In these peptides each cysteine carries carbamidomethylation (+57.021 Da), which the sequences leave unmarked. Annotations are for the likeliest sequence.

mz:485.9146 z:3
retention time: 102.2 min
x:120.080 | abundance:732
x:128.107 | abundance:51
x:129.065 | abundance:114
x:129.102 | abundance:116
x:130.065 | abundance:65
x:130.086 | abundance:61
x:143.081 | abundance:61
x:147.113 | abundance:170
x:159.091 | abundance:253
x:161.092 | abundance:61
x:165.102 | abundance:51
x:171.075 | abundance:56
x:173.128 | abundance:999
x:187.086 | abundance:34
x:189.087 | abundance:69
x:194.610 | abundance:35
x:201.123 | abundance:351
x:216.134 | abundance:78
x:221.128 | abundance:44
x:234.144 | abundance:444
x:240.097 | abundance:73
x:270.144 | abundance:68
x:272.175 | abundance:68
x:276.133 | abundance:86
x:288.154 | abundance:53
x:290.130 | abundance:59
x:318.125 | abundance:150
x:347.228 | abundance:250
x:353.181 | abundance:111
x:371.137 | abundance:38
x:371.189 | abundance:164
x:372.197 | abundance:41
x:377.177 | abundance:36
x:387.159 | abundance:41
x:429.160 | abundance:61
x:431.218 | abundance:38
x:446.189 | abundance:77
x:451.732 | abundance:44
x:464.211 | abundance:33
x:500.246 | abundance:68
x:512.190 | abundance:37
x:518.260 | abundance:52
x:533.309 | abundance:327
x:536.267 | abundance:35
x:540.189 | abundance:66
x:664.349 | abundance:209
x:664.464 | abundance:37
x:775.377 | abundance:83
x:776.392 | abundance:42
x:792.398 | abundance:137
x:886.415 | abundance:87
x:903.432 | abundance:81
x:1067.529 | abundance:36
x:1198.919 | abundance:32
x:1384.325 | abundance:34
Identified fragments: 120.08 (imm F); 129.10 (y_1-H2O); 130.09 (y_1-NH3); 147.11 (y_1); 159.09 (imm W); 161.09 (internal-ST-CO); 171.08 (internal-ST-H2O); 173.13 (a_2); 189.09 (internal-ST); 201.12 (b_2); 216.13 (y_2-H2O); 234.14 (y_2); 270.14 (b_3-H2O); 276.13 (internal-FQ); 288.15 (b_3); 290.13 (internal-MW-CO); 318.13 (internal-MW); 347.23 (y_3); 371.19 (b_4-H2O); 446.19 (internal-QMW); 451.73 (y_7-H2O(2+)); 464.21 (internal-STFQ); 518.26 (b_5-H2O); 533.31 (y_4); 536.27 (b_5); 664.35 (y_5); 792.40 (b_7); 903.43 (y_7-NH3); 1067.53 (y_8)
Putative peptide: SLSTFQQMWISK - firm
Chemical formula: C66H102N16O19S
Intensity explained: 78%
Bonds covered: 9 of 11
Precursor neutral mass: 1454.722 Da
Stretches of unproven order: S1-L2

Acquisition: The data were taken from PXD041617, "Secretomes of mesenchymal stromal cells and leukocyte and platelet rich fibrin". The sample analysed here came from Homo sapiens. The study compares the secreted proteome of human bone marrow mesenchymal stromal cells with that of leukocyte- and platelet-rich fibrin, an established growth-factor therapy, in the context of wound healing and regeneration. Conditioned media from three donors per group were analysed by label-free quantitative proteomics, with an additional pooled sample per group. Conditions of this sample: material: L-PRF conditioned medium; extract: conditioned medium, 3 kDa ultrafiltration. The digest was prepared with trypsin. The spectra come from LTQ Orbitrap Elite, and fragmentation was by HCD.